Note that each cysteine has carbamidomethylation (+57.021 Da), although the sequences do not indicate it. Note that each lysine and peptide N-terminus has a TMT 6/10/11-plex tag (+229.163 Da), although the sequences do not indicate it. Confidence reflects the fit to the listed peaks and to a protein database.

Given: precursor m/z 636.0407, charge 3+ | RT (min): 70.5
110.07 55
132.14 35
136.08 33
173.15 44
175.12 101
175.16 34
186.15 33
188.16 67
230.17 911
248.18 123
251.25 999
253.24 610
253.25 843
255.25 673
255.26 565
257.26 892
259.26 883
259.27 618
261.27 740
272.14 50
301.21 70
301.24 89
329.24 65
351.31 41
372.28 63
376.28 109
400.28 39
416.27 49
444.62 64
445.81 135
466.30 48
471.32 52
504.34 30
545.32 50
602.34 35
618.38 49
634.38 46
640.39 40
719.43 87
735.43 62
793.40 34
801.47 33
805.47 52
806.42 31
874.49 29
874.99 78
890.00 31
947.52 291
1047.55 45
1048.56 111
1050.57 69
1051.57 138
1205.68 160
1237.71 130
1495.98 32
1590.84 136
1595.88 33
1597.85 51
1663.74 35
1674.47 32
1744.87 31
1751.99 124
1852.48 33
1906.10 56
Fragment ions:
intact tag: 230.17
y6: 947.52
y1: 376.28
a1: 301.24
y4: 719.43
b1: 329.24
precursor: 1906.10
b3: 545.32
y3: 618.38
b2: 416.27
b4: 602.34
y2: 504.34
Possible peptides:
1) VSEGKPMTNQK (confidence 0.90)
Modifications: only the fixed ones; Theoretical neutral mass: 1905.0962 Da; Mass error: +2.1 ppm; Share of listed intensity explained: 16%; Backbone bonds with an ion: 9 of 10; Observed mass: 1905.100 Da

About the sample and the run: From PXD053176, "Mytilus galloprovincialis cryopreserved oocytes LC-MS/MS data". The analysed material came from Mytilus galloprovincialis. Sample details: material: oocytes; multiplexed conditions: seawater control, DMSO 1.5 M, ethylene glycol 1.5 M, each cryoprotectant with flash freezing or monitored slow freezing; fraction: 6. Proteins were digested with trypsin. Source instrument: LTQ Orbitrap Elite.